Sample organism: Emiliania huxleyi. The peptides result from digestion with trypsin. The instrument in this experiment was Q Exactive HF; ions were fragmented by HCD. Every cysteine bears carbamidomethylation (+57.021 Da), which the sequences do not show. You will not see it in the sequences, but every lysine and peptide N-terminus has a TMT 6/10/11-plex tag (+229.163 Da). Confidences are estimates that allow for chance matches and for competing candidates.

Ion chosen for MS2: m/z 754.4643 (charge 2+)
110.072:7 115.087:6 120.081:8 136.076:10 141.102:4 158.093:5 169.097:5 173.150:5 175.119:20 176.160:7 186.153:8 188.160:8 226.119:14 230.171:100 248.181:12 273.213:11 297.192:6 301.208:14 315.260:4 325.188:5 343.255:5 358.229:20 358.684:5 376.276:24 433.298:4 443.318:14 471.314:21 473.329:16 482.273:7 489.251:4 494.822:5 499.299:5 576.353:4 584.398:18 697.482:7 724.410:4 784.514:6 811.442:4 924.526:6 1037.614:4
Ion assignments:
cleaved tag 230.17
b(3) 471.31
b(2) 358.23
y(1) 175.12
b(4) 584.40
a(3) 443.32
b(1) 301.21
int PAG 226.12
a(1) 273.21
b(5) 697.48
y(5)-17 482.27
y(9) 924.53
b(6) 784.51
y(1)-17 158.09
int PAGV 325.19
y(5) 499.30
y(7) 724.41
y(10) 1037.61
y(8) 811.44
Best match: AGLLLSPQPAGVR
How sure: firm, 99%
PTMs: only the fixed ones
Calculated mass: 1506.9085 Da
Error: +3.7 ppm
Matched intensity: 65%
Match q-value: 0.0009
Precursor neutral mass: 1506.914 Da